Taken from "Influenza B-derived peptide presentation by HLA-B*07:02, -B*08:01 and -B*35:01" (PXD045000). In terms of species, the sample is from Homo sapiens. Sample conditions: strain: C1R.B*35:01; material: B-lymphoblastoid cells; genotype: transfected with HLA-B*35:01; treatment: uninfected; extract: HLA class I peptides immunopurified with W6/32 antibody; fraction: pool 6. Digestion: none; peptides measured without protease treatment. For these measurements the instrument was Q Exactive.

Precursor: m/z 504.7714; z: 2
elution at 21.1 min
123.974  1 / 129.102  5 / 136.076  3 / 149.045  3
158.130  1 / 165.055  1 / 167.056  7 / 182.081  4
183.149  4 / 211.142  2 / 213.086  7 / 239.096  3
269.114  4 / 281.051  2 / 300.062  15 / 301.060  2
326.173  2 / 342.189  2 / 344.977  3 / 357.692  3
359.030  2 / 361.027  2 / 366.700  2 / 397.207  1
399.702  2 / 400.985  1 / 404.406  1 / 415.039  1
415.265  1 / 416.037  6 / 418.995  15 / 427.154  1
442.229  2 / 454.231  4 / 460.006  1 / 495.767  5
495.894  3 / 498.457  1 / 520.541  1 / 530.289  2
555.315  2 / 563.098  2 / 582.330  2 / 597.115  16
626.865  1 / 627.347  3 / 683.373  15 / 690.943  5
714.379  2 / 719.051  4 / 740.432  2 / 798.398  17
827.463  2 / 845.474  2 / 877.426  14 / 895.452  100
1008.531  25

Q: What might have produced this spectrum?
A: LPDTKGKSY (prob. 0.99)

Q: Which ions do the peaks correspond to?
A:
y8: 895.45
prec: 1008.53
y7: 798.40
y6: 683.37
int PD: 213.09
prec-H2O(2+): 495.77
a2: 183.15
y4: 454.23
y2: 269.11
y1: 182.08
imm Y: 136.08
int PDTKGK: 627.35
y6(2+): 342.19
y5: 582.33
int PDTK: 442.23
b8: 827.46
y7(2+): 399.70
b5: 555.32
b7: 740.43
b3: 326.17
b2: 211.14
int TKGK: 415.27
y3: 397.21

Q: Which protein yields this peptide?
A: 116 kDa U5 small nuclear ribonucleoprotein component (EFTUD2, Q15029), residues 190 to 198.